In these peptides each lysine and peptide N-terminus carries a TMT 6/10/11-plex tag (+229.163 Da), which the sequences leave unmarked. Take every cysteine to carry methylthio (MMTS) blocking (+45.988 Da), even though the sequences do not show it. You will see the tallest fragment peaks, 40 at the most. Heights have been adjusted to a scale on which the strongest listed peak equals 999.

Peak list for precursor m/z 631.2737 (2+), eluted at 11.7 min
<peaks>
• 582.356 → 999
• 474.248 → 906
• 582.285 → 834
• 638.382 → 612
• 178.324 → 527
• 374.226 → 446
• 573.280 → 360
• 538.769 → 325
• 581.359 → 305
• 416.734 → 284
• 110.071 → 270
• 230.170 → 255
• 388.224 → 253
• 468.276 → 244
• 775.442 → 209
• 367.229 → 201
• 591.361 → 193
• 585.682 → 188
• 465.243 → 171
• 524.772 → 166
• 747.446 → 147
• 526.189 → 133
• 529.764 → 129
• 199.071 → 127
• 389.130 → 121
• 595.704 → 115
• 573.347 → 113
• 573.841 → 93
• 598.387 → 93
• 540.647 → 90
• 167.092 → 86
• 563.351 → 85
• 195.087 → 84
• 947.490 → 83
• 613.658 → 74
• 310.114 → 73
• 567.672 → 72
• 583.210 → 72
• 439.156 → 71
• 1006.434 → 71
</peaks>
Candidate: HTLGHGDES(ph), confident, 99%
Mods: phosphorylation on S9; Theoretical neutral mass: 1260.5339 Da; Precursor mass error: -0.8 ppm; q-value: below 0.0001; Organism: Mus musculus
Ion assignments:
367.229 → b1+
468.276 → b2+
581.359 → b3+
638.382 → b4+
775.442 → b5+
388.224 → b5++
416.734 → b6++
947.490 → b7+
474.248 → b7++
538.769 → b8++
389.130 → y4-H3PO4+
526.189 → y5-H3PO4+
583.210 → y6-H3PO4+
439.156 → y8-H2O++
563.351 → b3-H2O+
465.243 → b7-H2O++
529.764 → b8-H2O++
747.446 → a5+
582.285 → prec-H3PO4++
167.092 → int GH-CO
195.087 → int GH
310.114 → int HGD
110.071 → Imm-H
230.170 → intact tag

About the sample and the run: organism=Mus musculus. Recorded for this sample: strain: C57BL/6J; material: quadriceps muscle; extract: TiO2 phosphopeptide enrichment (acetyl-lysine flow-through); sex: female; mixed groups: young, aged, aged + Corylin, pooled reference. The proteins were cleaved with trypsin. Source instrument: Orbitrap Fusion Lumos.